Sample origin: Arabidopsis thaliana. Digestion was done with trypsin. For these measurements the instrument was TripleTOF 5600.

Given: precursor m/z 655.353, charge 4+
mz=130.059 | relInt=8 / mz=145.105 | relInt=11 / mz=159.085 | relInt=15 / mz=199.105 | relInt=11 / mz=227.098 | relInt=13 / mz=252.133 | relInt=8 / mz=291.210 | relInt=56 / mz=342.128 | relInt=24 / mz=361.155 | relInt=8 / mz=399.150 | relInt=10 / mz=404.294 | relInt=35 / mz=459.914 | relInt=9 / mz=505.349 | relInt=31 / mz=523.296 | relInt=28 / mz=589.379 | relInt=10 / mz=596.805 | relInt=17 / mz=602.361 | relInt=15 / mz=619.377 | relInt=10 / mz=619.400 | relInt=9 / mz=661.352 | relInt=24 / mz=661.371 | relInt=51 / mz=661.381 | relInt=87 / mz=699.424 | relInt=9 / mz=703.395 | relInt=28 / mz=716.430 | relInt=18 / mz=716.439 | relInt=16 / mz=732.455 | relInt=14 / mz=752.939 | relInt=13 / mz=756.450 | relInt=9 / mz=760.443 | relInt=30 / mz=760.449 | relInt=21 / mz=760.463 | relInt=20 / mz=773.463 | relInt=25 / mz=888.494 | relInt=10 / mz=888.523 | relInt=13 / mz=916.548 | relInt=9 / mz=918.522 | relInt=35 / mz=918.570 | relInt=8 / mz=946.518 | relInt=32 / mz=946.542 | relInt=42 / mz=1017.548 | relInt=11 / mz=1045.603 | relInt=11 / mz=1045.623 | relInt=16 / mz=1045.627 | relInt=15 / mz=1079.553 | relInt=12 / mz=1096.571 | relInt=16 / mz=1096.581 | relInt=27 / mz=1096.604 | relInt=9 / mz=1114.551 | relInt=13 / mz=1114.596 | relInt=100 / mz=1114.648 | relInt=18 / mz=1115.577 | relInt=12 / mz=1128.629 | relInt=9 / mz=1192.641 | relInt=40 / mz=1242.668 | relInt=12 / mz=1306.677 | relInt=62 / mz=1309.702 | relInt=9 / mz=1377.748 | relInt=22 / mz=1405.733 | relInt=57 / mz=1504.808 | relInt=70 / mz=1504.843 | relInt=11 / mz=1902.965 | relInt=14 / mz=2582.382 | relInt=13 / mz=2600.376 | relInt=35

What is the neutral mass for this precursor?
The expression (m/z − 1.00728) × 4 evaluates to 2617.383 Da.

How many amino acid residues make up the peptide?
Residue count: 19.

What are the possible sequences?
[iTRAQ4plex]-EK[iTRAQ4plex]DVWVM[Oxidation]NVVPEDGPNTLK[iTRAQ4plex] [high]

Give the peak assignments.
y9 = 1114.596, b10 = 1504.808, b8 = 1306.677, b9 = 1405.733, y1 = 291.210, b3 = 661.371, b7 = 1192.641, y2 = 404.294, b5 = 946.518, y3 = 505.349, b4 = 760.443, b6 2+ = 523.296, y6 = 773.463, int PED = 342.128, a9 = 1377.748, y5 = 716.439, y9-H2O = 1096.571, y4-NH3 = 602.361, a4 = 732.455, b14 = 1902.965, b8-CH4SO = 1242.668, y8 = 1017.548, b6 = 1045.603, y7 = 888.494, int PEDG = 399.150, y4 = 619.400, y6-NH3 = 756.450, b7-CH4SO = 1128.629, p 2+ = 1309.702, y5-NH3 = 699.424, int VM[Oxidation]N = 361.155

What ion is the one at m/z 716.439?
The m/z 716.439 peak is y5, meaning the last 5 residues (PNTLK), charge 1+.